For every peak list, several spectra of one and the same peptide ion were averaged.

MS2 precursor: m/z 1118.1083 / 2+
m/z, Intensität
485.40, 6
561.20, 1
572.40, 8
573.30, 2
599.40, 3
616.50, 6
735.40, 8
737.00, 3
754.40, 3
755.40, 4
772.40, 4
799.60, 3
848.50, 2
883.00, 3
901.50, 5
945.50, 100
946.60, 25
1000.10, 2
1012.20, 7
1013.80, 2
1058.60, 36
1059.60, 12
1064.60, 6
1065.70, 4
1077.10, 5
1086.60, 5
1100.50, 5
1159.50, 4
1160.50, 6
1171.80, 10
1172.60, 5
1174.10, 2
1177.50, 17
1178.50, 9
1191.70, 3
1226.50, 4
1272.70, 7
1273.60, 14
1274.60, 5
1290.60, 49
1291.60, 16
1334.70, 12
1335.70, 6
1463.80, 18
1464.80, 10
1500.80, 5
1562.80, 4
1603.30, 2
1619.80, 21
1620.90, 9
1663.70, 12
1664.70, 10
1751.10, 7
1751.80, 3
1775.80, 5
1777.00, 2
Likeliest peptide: NVVM[+15.9949]GVGVEYLLPIYSPQIK [confident, 99%]
Monoisotopic mass: 2234.2021 Da
Cleavages seen: 12 of 19
Source protein: Large ribosomal subunit protein bL19m (img1, Q9UT87)
Position in protein: 116-135
Organism: Schizosaccharomyces pombe
Residues whose order the peaks leave open: N1-M4, G5-V6, P17-K20
Fragment assignments: 485.40 = y4, 572.40 = y5 +S, 735.40 = y6 +Y, 848.50 = y7 +I, 945.50 = y8 +P, 1058.60 = y9 +L, 1171.80 = y10 +L, 1334.70 = y11 +Y, 1463.80 = y12 +E, 1562.80 = y13 +V, 1619.80 = y14 +G, 1775.80 = y16 +GV, 616.50 = b6, 772.40 = b8 +GV, 901.50 = b9 +E, 1064.60 = b10 +Y, 1177.50 = b11 +L, 1290.60 = b12 +L, 1500.80 = b14 +PI, 1663.70 = b15 +Y, 1751.10 = b16 +S, 599.40 = b6-NH3, 754.40 = b8-H2O, 755.40 = b8-NH3, 1159.50 = b11-H2O, 1160.50 = b11-NH3, 1272.70 = b12-H2O, 1273.60 = b12-NH3, 573.30 = y5 isotope, 946.60 = y8 isotope, 1059.60 = y9 isotope, 1065.70 = b10 isotope, 1178.50 = b11 isotope, 1274.60 = b12-NH3 isotope, 1291.60 = b12 isotope, 1335.70 = y11 isotope, 1464.80 = y12 isotope, 1620.90 = y14 isotope, 1664.70 = b15 isotope, 1777.00 = y16 isotope

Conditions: Organism(s): Schizosaccharomyces pombe. Method used for fragmentation: CID. The fragment scans are low resolution (about ±0.5 m/z).